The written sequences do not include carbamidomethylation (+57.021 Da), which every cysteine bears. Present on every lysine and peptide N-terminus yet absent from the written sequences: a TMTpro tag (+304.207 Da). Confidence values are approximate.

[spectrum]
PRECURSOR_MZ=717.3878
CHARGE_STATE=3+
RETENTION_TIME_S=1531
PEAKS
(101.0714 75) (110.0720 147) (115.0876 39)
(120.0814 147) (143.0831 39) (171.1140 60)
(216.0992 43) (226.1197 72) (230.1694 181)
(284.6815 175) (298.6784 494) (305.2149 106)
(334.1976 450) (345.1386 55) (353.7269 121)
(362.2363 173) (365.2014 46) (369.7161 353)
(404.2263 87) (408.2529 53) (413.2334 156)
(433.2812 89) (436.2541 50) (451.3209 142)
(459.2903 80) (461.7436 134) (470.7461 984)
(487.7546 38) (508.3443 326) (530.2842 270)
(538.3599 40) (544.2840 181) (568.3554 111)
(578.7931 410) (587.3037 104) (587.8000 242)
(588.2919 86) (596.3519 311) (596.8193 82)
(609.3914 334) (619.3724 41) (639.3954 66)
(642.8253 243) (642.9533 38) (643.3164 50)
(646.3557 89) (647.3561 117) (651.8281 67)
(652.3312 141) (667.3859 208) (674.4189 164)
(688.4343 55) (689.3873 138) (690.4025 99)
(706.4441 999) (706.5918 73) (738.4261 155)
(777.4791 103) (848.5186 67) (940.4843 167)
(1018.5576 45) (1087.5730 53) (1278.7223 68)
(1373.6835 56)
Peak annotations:
706.4441  y4
470.7461  b7^2
298.6784  b3^2
334.1976  b4^2
578.7931  b9-18^2
369.7161  b5^2
609.3914  y3
508.3443  y2
596.3519  b3
642.8253  b10-18^2
587.8000  b9^2
667.3859  b4
544.2840  b8^2
362.2363  b1
940.4843  b7
413.2334  b6^2
738.4261  b5
110.0720  imm(H)
120.0814  imm(F)
451.3209  y1
461.7436  b7-18^2
353.7269  y4^2
568.3554  a3
305.2149  cleaved tag
777.4791  y5
404.2263  b6-18^2
459.2903  b2
101.0714  imm(Q)
651.8281  b10^2
848.5186  y6
639.3954  a4
1373.6835  b11
688.4343  y4-18
643.3164  b10-17^2
216.0992  internal SQ
143.0831  internal AA
115.0876  internal AA-28
Rank 1: GPHAASDFSQAAPTGK
Confidence: firm
Could also be: none found
Modifications: only the fixed ones | Precursor mass error: +0.1 ppm | Backbone bonds with an ion: 15 of 15 | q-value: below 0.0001 | Observed mass: 2149.142 Da | Order not shown by the fragments: none

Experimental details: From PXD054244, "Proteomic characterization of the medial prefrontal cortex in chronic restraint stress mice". Organism: Mus musculus. Conditions of this sample: material: medial prefrontal cortex. The peptides come from proteins digested with trypsin. MS used: Orbitrap Fusion Lumos.